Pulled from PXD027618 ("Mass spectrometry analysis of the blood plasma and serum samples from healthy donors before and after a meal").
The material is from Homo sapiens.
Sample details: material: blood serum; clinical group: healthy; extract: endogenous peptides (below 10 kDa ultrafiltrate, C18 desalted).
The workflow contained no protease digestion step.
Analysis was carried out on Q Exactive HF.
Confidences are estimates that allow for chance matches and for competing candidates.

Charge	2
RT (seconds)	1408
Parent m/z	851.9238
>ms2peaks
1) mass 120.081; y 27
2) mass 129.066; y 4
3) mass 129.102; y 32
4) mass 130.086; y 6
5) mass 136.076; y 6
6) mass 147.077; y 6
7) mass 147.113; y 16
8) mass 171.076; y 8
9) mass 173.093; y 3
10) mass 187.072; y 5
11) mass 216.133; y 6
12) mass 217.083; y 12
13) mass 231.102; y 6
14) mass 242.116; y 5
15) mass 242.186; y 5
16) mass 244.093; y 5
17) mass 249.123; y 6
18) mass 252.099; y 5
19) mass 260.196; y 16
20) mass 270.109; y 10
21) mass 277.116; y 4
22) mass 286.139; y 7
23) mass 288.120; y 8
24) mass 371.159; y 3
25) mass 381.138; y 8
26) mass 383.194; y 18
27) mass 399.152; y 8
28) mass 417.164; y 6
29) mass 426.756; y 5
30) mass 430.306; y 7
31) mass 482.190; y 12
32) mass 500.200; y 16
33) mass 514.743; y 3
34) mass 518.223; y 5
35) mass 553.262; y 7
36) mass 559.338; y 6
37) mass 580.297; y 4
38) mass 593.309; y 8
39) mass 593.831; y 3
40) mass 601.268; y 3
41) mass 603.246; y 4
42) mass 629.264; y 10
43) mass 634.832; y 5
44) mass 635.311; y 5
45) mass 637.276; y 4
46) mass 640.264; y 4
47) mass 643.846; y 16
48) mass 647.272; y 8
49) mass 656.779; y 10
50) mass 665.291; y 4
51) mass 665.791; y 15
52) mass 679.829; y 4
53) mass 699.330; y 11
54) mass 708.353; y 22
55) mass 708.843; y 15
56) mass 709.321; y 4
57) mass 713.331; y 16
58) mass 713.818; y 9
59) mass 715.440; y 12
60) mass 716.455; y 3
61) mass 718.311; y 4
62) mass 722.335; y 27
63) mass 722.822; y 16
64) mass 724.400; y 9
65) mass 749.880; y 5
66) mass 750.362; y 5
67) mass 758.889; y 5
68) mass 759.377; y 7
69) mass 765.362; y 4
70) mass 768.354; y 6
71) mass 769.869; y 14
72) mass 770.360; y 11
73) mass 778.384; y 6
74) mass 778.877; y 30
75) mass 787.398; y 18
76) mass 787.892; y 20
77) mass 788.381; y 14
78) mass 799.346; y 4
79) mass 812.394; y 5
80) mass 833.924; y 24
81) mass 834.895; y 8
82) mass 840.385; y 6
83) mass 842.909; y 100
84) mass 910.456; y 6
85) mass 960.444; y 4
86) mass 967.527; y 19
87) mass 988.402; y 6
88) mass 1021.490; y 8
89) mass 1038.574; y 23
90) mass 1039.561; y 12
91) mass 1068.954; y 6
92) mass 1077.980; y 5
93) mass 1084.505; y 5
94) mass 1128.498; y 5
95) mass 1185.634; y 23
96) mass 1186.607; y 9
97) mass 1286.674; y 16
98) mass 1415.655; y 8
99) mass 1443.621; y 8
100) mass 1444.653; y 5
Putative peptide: EGTETFADHREGILK [secure, 99%]
Modified residues: none; Monoisotopic mass: 1701.8322 Da; Matched intensity: 58%; Bond coverage: 14 of 14; Organism: Homo sapiens; Neutral mass: 1701.833 Da; Stretches of unproven order: none
Fragment matches: Imm-F = 120.081, y1-H2O+ = 129.102, y1-NH3+ = 130.086, y1+ = 147.113, b2+ = 187.072, y2-H2O+ = 242.186, internal-TF = 249.123, y2+ = 260.196, b3-H2O+ = 270.109, b3+ = 288.120, b4-H2O+ = 399.152, b4+ = 417.164, y7++ = 426.756, y4+ = 430.306, b5-H2O+ = 500.200, y5+ = 559.338, y11-H2O++ = 634.832, b11++ = 637.276, y11++ = 643.846, b6-H2O+ = 647.272, b12-H2O++ = 656.779, b12++ = 665.791, b13-H2O++ = 713.331, b13-NH3++ = 713.818, y6+ = 715.440, b7-H2O+ = 718.311, b13++ = 722.335, y13-H2O++ = 749.880, y13++ = 758.889, b14-H2O++ = 769.869, b14-NH3++ = 770.360, y14-H2O++ = 778.384, b14++ = 778.877, y14++ = 787.398, p-H2O++ = 842.909, y8+ = 967.527, b9+ = 988.402, y9+ = 1038.574, y10+ = 1185.634, y11+ = 1286.674, a13+ = 1415.655, b13+ = 1443.621